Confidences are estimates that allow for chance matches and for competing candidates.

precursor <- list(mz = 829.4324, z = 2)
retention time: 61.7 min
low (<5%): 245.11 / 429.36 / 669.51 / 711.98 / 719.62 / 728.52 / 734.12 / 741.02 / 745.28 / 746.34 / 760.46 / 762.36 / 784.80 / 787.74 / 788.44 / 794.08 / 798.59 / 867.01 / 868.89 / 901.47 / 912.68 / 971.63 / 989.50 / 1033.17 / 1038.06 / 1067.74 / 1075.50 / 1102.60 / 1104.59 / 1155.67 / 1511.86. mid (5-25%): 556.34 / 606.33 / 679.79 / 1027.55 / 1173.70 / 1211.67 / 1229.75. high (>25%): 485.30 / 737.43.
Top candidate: ALPFW[Oxidation]NDEIAPQIK (90%)
Modifications: oxidation on W5
Bond coverage: 10 of 13
Observed mass: 1656.850 Da
Residues whose order the peaks leave open: P3-F4, P11-I13
Interpreted peaks: 429.36 [b4], 485.30 [y4], 556.34 [y5], 606.33 [y10-18(2+)], 669.51 [y6], 737.43 [y12(2+)], 745.28 [b6], 794.08 [y13(2+)], 798.59 [y7], 971.63 [b8-18], 989.50 [b8], 1027.55 [y9], 1102.60 [b9], 1155.67 [b10-18], 1173.70 [b10], 1211.67 [y10-18], 1229.75 [y10], 1511.86 [b13]

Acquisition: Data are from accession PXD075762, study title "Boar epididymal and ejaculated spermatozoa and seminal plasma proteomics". The biological source of the sample is Sus scrofa domesticus. Sample conditions: strain: Pietrain; material: epididymal spermatozoa; health: mature fertile; fraction: gel band 14; extract: SDS extraction, SDS-PAGE in-gel tryptic digest. Protein cleavage by trypsin. For these measurements the instrument was LTQ Orbitrap Velos and fragmentation was done by CID. Expect fragment mass errors of up to 0.5 m/z.